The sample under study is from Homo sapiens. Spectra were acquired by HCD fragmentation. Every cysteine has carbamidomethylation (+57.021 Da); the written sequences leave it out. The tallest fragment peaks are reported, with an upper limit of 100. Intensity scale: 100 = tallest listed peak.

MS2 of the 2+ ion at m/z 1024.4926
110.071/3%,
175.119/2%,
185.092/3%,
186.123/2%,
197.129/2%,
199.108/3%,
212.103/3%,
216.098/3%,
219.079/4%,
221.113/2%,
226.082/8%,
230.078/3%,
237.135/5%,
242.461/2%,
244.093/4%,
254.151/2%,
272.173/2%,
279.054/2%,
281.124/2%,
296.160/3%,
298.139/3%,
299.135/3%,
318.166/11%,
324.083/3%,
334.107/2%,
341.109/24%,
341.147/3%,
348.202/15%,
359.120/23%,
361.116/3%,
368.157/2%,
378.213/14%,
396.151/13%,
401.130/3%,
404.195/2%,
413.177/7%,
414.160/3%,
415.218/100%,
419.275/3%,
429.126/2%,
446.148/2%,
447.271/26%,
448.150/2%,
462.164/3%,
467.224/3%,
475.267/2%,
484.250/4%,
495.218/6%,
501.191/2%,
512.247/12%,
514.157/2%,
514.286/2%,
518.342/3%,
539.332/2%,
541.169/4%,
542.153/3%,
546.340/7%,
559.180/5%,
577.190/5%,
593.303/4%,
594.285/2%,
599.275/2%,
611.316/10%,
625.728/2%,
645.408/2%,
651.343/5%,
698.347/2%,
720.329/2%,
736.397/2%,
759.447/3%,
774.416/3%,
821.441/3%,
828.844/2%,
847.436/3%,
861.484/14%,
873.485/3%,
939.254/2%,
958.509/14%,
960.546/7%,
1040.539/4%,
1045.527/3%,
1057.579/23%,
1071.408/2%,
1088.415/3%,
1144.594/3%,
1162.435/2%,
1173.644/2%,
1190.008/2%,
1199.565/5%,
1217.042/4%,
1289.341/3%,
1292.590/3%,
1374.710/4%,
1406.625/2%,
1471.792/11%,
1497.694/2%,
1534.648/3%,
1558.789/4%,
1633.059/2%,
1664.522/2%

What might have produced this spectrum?
ENDMSPSNNVVPIHVPPTT [very high, 99%]

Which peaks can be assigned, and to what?
110.071 [imm. H], 185.092 [int(SP)], 197.129 [int(VP)], 199.108 [int(PT)], 216.098 [a2], 219.079 [int(MS)], 221.113 [y2], 226.082 [b2-H2O], 230.078 [int(ND)], 237.135 [int(HV)], 244.093 [b2], 281.124 [int(PSN-H2O)], 296.160 [int(PPT)], 299.135 [int(PSN)], 318.166 [y3], 334.107 [int(DMS)], 341.109 [b3-H2O], 348.202 [int(PIH)], 359.120 [b3], 361.116 [int(NDM)], 413.177 [int(PSNN)], 415.218 [y4], 447.271 [int(VPIH)], 448.150 [int(NDMS)], 512.247 [int(PSNNV)], 514.286 [y5], 559.180 [b5-H2O], 577.190 [b5], 611.316 [int(PSNNVV)], 651.343 [y6], 736.397 [y14²⁺], 861.484 [y8], 960.546 [y9], 1071.408 [b10-NH3], 1088.415 [b10], 1173.644 [y11], 1471.792 [y14]

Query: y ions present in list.
y2, y3, y4, y5, y6, y8, y9, y11 and y14.

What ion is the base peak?
What appears at m/z 415.218 is y4, namely the last 4 residues (PPTT), charge 1+.

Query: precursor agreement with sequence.
Error in ppm: +1.3 (calculated m/z 1024.4913).

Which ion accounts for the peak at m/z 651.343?
You are looking at y6 at m/z 651.343, which corresponds to the last 6 residues (HVPPTT), charge 1+.